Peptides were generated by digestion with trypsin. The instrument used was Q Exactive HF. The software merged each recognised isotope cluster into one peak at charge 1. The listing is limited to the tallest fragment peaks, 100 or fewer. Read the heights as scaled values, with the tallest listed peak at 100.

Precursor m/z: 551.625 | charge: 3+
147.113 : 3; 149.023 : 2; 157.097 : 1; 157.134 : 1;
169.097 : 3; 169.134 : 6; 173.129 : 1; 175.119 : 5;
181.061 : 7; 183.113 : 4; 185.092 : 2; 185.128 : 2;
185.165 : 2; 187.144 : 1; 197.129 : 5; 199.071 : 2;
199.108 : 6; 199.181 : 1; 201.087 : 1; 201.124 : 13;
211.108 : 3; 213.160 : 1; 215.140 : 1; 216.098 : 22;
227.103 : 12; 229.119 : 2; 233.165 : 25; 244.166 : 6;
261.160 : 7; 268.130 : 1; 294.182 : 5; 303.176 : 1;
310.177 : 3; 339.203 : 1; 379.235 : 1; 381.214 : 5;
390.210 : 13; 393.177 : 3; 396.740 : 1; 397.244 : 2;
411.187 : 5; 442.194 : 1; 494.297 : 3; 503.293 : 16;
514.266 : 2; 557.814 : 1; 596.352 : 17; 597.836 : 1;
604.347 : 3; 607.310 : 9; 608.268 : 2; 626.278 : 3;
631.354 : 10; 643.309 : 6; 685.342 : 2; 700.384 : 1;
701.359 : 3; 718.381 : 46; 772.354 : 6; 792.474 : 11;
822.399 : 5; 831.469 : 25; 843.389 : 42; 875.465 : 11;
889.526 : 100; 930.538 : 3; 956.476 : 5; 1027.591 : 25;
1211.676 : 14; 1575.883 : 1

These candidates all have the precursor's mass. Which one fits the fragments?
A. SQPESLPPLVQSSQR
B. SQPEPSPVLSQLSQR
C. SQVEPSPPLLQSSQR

B; SQPEPSPVLSQLSQR. Tally of matched b and y ions: 6 for A, 15 for B and 7 for C.

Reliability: 0.99
Matched peaks:
  175.12 y1 +R
  303.18 y2 +Q
  390.21 y3 +S
  503.29 y4 +L
  631.35 y5 +Q
  718.38 y6 +S
  831.47 y7 +L
  930.54 y8 +V
  1027.59 y9 +P
  557.81 y10^2 +S
  1211.68 y11 +P
  216.10 b2 +SQ
  442.19 b4 +PE
  626.28 b6 +PS
  822.40 b8 +PV
  701.36 y6-NH3
  199.07 b2-NH3
  608.27 b6-H2O
  381.21 int. PSPV
  397.24 int. SPVL
  411.19 int. PEPS
  494.30 int. PSPVL
  607.31 int. PEPSPV